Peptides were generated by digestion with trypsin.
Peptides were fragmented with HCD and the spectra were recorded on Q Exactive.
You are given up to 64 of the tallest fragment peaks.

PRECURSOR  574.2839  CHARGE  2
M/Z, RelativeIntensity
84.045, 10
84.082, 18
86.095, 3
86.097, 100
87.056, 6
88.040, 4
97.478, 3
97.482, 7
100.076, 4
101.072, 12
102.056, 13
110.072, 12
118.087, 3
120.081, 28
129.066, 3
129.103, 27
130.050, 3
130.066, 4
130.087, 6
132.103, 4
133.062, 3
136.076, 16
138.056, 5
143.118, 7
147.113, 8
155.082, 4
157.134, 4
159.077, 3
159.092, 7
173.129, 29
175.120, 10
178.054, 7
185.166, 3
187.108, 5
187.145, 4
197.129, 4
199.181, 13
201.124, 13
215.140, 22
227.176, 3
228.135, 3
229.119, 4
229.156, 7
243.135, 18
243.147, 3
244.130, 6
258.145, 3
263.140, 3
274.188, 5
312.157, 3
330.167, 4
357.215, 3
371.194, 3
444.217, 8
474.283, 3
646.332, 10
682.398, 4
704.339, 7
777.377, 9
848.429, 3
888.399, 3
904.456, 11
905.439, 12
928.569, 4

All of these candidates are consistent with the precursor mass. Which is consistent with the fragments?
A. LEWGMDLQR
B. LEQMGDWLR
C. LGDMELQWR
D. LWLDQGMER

LEQMGDWLR, listed as B. Matched ions (b and y): 3 for A, 7 for B, 1 for C and 1 for D.

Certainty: 98%
Assigned peaks:
84.045 imm. E-H2O
86.097 imm. L/I
88.040 imm. D
101.072 imm. Q
102.056 imm. E
159.092 imm. W
175.120 y1
215.140 a2
243.135 b2
371.194 b3
444.217 y7-H2O(2+)
474.283 y3
646.332 y5
777.377 y6
888.399 y7-NH3
905.439 y7